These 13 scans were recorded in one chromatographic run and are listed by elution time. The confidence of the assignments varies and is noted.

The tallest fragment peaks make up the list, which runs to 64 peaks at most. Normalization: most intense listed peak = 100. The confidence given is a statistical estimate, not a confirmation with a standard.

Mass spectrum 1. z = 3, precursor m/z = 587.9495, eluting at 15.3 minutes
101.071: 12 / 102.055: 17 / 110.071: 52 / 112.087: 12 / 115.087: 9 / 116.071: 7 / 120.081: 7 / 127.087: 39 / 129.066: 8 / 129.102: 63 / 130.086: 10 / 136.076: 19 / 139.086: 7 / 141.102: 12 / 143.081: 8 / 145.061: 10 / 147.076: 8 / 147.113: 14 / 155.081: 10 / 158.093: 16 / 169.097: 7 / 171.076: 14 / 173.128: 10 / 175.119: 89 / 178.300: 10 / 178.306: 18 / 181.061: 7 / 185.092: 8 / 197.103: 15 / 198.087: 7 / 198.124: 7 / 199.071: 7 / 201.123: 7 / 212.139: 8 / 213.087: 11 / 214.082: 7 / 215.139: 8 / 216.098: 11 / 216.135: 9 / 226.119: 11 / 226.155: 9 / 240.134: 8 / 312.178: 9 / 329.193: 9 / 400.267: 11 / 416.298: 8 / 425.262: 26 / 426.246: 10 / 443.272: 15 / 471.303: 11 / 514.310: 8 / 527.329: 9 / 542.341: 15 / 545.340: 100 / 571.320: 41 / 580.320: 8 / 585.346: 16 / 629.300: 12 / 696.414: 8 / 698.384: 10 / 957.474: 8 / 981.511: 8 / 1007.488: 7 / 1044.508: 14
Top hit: SSLNTSQSSSTQELHR
Certainty: fair, 70%
Lower-ranked matches: none of these (speculative, 30%)
Marked peaks: 175.119 y1; 110.071 Imm-H; 425.262 y3; 102.055 Imm-E; 158.093 y1-NH3; 1044.508 y9; 112.087 Imm-R-NH3; 101.071 Imm-Q; 312.178 y2; 957.474 y8; 147.076 a2

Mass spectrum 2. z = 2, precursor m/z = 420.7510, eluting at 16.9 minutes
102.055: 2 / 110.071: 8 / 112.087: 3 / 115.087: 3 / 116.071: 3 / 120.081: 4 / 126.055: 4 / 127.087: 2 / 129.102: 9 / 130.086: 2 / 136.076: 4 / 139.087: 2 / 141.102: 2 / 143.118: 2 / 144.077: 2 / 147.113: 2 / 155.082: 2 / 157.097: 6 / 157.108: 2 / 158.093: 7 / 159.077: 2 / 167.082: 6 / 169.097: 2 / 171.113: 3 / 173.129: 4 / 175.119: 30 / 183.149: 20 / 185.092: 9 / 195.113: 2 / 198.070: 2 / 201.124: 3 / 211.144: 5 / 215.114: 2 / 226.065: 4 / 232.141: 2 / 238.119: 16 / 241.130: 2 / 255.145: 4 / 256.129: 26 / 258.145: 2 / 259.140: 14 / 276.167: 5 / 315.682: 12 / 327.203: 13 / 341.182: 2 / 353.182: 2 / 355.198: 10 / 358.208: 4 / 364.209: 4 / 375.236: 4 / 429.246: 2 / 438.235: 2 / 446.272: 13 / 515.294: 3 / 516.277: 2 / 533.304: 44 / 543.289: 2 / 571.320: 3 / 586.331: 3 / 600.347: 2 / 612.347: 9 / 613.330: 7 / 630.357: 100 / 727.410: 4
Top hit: LPPSAVTR
Certainty: firm, 99%
Lower-ranked matches: none close
Calculated mass: 839.4865 Da
Precursor error: +1.1 ppm
Matched intensity: 80%
Marked peaks: 630.357 y6; 533.304 y5; 175.119 y1; 256.129 PSA internal; 183.149 a2; 238.119 PSA-H2O internal; 259.140 y2-NH3; 446.272 y4; 315.682 y6++; 355.198 PSAV internal; 612.347 y6-H2O; 185.092 PS internal; 613.330 y6-NH3; 158.093 y1-NH3; 167.082 PS-H2O internal; 157.097 PS-CO internal; 211.144 b2; 276.167 y2; 375.236 y3; 364.209 y7++; 358.208 y3-NH3; 173.129 VT-CO internal; 727.410 y7; 112.087 Imm-R-NH3; 201.124 VT internal; 515.294 y5-H2O; 171.113 AV internal; 258.145 SAV internal; 159.077 SA internal; 195.113 PP internal; 143.118 AV-CO internal; 516.277 y5-NH3; 429.246 y4-NH3; 353.182 PPSA internal; 157.108 y1-H2O

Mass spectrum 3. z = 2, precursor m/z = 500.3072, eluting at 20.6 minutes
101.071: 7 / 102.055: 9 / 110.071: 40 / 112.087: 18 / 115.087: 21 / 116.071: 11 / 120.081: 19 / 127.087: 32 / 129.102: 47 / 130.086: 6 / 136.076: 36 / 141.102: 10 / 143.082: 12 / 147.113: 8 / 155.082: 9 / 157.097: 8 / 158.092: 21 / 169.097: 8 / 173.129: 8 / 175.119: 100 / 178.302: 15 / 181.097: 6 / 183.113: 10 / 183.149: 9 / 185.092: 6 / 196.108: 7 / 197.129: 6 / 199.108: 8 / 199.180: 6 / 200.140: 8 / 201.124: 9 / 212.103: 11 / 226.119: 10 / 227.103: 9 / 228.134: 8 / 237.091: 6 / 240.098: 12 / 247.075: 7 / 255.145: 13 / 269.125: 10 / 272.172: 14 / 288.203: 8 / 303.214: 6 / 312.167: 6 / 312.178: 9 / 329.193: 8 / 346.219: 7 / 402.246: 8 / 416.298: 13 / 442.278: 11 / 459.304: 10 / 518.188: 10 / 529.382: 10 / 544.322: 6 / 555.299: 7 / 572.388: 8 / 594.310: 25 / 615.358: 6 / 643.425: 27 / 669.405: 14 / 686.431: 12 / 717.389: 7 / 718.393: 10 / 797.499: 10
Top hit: TPAGTRKLR
Certainty: fair, 75%
Lower-ranked matches: none of these (speculative, 25%)
Marked peaks: 175.119 y1; 158.092 y1-NH3; 112.087 Imm-R-NH3; 416.298 y3; 288.203 y2; 199.108 b2; 181.097 b2-H2O

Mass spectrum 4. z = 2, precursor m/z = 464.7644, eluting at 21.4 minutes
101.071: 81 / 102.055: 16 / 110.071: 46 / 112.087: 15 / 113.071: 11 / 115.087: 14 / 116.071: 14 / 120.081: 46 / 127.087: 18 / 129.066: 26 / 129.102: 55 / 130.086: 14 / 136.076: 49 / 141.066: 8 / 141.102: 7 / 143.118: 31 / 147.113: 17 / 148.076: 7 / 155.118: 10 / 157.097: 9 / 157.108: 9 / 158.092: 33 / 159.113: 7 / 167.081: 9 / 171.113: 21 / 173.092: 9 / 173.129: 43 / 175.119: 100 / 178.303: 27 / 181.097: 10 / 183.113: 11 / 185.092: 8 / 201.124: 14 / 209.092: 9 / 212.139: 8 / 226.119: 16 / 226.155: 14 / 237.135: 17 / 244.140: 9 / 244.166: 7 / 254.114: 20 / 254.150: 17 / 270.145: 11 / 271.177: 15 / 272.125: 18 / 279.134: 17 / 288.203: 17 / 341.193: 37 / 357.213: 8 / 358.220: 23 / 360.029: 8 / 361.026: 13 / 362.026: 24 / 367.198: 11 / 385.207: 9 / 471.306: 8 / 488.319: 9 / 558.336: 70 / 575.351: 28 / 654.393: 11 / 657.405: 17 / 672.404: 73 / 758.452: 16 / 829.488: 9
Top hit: GAQPSSILR
Certainty: good, 95%
Lower-ranked matches: none close
Calculated mass: 927.5138 Da
Precursor error: +0.5 ppm
Matched intensity: 34%
Marked peaks: 175.119 y1; 101.071 a2; 672.404 y6; 158.092 y1-NH3; 575.351 y5; 129.066 b2; 254.114 PSS-H2O internal; 272.125 PSS internal; 288.203 y2; 271.177 y2-NH3; 112.087 Imm-R-NH3; 654.393 y6-H2O; 488.319 y4; 157.108 y1-H2O; 385.207 PSSI internal

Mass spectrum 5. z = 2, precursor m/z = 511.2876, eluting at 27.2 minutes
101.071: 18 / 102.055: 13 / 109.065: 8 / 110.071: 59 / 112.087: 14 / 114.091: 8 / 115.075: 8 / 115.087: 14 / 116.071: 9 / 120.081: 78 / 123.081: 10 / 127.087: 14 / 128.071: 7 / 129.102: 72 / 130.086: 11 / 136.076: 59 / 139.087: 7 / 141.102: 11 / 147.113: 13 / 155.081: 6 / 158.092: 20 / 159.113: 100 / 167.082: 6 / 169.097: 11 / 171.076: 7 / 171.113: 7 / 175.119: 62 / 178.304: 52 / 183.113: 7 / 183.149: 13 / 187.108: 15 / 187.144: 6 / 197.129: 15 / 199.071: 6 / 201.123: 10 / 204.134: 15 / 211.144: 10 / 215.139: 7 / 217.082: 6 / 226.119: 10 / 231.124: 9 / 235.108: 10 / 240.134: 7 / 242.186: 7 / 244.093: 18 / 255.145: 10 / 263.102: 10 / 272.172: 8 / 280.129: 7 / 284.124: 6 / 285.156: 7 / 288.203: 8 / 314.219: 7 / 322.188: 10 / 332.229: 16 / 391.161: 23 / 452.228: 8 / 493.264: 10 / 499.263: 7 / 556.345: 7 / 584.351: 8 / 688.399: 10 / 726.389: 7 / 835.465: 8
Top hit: SVFDQLKGK
Certainty: good, 85%
Lower-ranked matches: none of these (speculative, 15%)
Calculated mass: 1020.5604 Da
Precursor error: +0.2 ppm
Matched intensity: 38%
Marked peaks: 159.113 a2; 120.081 Imm-F; 129.102 y1-H2O; 391.161 FDQ internal; 101.071 Imm-Q; 332.229 y3; 204.134 y2; 187.108 b2; 147.113 y1; 169.097 b2-H2O; 130.086 y1-NH3; 688.399 y6; 835.465 y7; 556.345 y5-NH3; 314.219 y3-H2O

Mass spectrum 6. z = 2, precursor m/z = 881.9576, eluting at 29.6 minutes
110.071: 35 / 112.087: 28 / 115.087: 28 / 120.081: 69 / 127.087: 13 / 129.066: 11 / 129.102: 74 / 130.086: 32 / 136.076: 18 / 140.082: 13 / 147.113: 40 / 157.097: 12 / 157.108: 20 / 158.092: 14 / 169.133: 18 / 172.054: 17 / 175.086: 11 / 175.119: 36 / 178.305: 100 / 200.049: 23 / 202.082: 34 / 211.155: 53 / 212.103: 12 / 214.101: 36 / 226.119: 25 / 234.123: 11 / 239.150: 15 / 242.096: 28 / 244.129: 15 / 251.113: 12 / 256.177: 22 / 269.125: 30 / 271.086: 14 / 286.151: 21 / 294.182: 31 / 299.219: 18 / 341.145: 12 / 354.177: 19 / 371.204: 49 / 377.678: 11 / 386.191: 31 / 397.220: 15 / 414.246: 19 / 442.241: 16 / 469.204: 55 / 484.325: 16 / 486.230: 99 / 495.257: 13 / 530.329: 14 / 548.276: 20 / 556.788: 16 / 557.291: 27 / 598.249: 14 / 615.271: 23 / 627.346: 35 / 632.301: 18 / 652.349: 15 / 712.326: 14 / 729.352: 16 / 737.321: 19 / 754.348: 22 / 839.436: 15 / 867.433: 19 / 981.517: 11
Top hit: RVDAEAIKDDIFSQR
Certainty: tentative, 45%
Lower-ranked matches: none of these (tentative, 55%)
Marked peaks: 120.081 Imm-F; 371.204 b3; 175.119 y1; 112.087 Imm-R-NH3; 256.177 b2; 286.151 y2-NH3; 548.276 b10-H2O++; 157.108 y1-H2O; 354.177 b3-NH3; 414.246 a4; 442.241 b4; 239.150 b2-NH3; 158.092 y1-NH3

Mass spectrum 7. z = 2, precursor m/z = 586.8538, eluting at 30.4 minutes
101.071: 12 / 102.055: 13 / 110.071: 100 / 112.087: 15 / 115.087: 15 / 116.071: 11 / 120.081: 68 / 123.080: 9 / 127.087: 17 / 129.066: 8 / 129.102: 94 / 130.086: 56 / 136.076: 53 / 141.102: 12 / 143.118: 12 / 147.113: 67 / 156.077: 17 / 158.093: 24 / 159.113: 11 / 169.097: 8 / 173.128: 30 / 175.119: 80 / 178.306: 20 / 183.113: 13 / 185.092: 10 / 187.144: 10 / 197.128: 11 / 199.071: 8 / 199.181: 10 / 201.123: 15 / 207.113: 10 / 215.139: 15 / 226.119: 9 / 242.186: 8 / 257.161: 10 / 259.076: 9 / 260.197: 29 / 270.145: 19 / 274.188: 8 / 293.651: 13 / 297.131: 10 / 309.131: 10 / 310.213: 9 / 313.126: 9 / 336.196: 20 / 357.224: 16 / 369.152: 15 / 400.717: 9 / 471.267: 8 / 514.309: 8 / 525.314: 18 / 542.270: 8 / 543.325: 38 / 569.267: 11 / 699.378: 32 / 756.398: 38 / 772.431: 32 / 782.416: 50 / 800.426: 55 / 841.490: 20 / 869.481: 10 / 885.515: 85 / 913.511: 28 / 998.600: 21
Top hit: unknown

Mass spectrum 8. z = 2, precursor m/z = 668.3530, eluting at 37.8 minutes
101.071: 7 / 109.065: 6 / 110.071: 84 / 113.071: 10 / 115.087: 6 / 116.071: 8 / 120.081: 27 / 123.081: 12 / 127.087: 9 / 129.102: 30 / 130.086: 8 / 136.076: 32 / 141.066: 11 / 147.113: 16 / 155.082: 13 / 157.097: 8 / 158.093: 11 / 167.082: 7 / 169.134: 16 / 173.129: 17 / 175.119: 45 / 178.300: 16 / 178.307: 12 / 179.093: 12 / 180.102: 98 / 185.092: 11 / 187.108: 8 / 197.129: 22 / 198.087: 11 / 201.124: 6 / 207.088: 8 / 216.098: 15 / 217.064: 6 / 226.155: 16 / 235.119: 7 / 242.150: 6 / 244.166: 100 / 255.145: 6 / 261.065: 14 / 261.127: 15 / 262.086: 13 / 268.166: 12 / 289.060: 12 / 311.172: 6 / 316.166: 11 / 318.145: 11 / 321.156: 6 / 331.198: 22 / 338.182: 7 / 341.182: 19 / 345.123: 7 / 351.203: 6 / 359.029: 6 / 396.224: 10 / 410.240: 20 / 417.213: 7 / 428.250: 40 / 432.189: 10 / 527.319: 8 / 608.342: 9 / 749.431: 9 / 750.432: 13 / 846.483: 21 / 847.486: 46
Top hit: IM[Oxidation]NTFSVVPSPK
Certainty: good, 90%
Lower-ranked matches: none close
Calculated mass: 1334.6904 Da
Precursor error: +0.8 ppm
Matched intensity: 30%
Marked peaks: 244.166 y2; 428.250 y4; 129.102 y1-H2O; 120.081 Imm-F; 331.198 y3; 197.129 b2-CH4SO; 410.240 y4-H2O; 147.113 y1; 226.155 y2-H2O; 261.127 b2; 527.319 y5; 130.086 y1-NH3; 311.172 b3-CH4SO

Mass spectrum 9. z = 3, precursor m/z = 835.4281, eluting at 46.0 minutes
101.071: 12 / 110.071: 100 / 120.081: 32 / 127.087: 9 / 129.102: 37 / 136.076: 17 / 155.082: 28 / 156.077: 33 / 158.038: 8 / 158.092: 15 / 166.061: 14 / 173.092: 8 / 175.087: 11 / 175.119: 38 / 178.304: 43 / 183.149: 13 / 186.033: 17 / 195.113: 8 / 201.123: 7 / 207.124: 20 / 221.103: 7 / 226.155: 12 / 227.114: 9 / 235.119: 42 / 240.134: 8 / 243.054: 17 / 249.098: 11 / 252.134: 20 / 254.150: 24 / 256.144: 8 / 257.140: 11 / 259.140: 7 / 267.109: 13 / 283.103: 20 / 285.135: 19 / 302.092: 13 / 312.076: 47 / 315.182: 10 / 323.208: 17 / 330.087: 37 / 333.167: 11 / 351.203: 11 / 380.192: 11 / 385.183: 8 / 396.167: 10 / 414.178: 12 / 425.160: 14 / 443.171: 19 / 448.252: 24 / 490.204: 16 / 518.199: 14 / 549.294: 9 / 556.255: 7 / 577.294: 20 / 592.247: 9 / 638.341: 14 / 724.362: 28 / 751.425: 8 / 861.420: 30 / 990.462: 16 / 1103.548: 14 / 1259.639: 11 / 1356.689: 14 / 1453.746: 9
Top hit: QGDPHGKFALPPGVLEHFETATR
Certainty: firm, 99%
Lower-ranked matches: none close
Calculated mass: 2503.2608 Da
Precursor error: +0.7 ppm
Matched intensity: 44%
Marked peaks: 110.071 Imm-H; 175.119 y1; 120.081 Imm-F; 861.420 y7; 724.362 y6; 448.252 y4; 254.150 PGV internal; 252.134 PPG internal; 283.103 b3-H2O; 577.294 y5; 990.462 y8; 158.092 a2; 518.199 b5-NH3; 1356.689 y12; 1103.548 y9; 638.341 PHGKFA internal; 414.178 EHF internal; 101.071 a1; 351.203 PPGV internal; 1259.639 y11; 380.192 LEH internal; 396.167 EHF-H2O internal; 1453.746 y13; 592.247 b6; 259.140 y2-NH3

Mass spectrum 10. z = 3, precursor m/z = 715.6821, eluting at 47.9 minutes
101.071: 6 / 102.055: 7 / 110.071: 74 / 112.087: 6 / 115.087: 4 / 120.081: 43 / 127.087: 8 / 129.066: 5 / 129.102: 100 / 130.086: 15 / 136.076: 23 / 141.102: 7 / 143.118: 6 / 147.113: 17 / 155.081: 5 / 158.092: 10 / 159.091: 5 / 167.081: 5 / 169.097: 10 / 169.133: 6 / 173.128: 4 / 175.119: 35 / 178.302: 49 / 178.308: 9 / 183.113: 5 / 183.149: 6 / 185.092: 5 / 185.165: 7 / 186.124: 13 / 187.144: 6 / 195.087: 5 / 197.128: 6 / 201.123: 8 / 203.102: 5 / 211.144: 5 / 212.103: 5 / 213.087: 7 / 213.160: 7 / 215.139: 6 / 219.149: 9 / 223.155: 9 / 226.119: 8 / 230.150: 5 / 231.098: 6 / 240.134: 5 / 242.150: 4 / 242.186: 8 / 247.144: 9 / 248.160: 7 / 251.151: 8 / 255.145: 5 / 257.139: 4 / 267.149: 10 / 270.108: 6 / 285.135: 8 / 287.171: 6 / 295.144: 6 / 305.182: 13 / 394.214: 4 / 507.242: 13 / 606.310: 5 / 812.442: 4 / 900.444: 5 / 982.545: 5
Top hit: GKTEGM[Oxidation]EFHIVFFVSDGTK
Certainty: good, 90%
Lower-ranked matches: none close
Calculated mass: 2144.0248 Da
Precursor error: -0.2 ppm
Matched intensity: 47%
Marked peaks: 129.102 y1-H2O; 110.071 Imm-H; 120.081 Imm-F; 147.113 y1; 130.086 y1-NH3; 305.182 y3; 507.242 y5; 186.124 b2; 169.097 b2-NH3; 102.055 Imm-E; 248.160 y2; 295.144 y6-NH3++; 287.171 b3; 230.150 y2-H2O; 900.444 y8; 606.310 y6; 394.214 VFF internal

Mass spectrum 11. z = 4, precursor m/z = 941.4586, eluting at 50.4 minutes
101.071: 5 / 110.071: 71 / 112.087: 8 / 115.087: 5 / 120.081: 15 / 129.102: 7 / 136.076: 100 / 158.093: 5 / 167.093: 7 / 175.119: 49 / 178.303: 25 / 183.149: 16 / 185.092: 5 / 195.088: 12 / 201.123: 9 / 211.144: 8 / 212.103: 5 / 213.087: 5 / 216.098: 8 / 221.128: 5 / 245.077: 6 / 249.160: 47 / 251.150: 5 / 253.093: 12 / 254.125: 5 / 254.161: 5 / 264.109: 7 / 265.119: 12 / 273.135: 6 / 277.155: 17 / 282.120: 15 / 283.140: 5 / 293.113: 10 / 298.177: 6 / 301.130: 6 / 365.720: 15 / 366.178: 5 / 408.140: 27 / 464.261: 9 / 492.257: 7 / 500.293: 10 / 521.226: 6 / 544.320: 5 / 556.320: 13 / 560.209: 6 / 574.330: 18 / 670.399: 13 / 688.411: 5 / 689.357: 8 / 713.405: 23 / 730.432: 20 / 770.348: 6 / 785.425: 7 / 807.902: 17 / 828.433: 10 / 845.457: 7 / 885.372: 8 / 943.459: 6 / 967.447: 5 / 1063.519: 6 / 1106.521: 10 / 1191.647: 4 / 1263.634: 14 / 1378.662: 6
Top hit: IYEDIHDSRLQSLSQTFDPLSGHYDDGGVSVRR
Certainty: tentative, 60%
Lower-ranked matches: none of these (tentative, 40%)
Marked peaks: 136.076 Imm-Y; 110.071 Imm-H; 175.119 y1; 249.160 a2; 408.140 YED internal; 713.405 y7-NH3; 730.432 y7; 807.902 y15++; 277.155 b2; 183.149 PL-CO internal; 365.720 y7++; 282.120 SGH internal; 120.081 Imm-F; 253.093 HD internal; 195.088 GH internal; 265.119 YE-CO internal; 293.113 YE internal; 500.293 y4-NH3; 828.433 y8-NH3; 1106.521 y10-NH3; 201.123 SL internal; 216.098 QS internal; 112.087 Imm-R-NH3; 211.144 PL internal; 167.093 GH-CO internal; 492.257 PLSGH internal; 845.457 y8; 264.109 SGH-H2O internal; 273.135 HY-CO internal; 943.459 y9-NH3; 245.077 ED internal; 301.130 HY internal; 298.177 PLS internal; 521.226 b4; 158.093 y1-NH3; 366.178 DIH internal; 101.071 Imm-Q; 213.087 DP internal; 185.092 DP-CO internal; 251.150 IH internal

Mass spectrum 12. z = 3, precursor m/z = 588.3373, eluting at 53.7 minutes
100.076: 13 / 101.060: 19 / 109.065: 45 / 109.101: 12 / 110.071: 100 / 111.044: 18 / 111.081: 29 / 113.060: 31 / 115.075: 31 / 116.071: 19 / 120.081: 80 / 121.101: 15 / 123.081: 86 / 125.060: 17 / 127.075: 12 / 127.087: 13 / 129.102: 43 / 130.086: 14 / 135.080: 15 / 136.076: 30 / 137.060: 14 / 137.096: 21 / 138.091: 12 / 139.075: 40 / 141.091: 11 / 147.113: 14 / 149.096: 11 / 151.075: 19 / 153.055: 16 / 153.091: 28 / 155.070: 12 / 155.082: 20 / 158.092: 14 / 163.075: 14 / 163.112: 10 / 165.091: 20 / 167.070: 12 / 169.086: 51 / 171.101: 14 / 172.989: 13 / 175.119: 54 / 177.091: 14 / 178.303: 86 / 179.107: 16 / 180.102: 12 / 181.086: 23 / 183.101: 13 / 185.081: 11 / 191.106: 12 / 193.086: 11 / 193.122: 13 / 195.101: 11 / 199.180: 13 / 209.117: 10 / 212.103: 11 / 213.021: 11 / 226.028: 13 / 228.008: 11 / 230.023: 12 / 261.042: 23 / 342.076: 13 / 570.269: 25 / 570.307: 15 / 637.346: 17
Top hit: none found

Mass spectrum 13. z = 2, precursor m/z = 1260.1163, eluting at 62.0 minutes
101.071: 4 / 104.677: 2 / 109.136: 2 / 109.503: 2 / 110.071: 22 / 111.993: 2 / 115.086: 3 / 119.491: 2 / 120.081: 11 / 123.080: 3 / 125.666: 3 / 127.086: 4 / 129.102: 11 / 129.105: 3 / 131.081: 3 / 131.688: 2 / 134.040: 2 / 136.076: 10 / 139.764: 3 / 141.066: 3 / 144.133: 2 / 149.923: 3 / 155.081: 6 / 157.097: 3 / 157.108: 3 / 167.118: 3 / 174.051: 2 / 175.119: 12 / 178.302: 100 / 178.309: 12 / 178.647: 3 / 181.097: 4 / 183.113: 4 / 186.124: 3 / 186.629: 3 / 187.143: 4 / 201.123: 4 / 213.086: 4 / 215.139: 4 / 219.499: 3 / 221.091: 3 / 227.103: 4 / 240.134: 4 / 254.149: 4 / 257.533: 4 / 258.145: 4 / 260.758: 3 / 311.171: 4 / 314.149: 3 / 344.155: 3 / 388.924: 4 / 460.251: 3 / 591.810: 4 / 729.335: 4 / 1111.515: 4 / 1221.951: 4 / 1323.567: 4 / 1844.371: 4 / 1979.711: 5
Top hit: unidentified

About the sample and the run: The sample was prepared from Scylla paramamosain. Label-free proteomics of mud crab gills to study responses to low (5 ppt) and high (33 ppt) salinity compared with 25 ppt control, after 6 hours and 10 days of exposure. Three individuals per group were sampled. The digesting enzyme was trypsin. Recorded with HCD fragmentation (instrument: Orbitrap Fusion Lumos).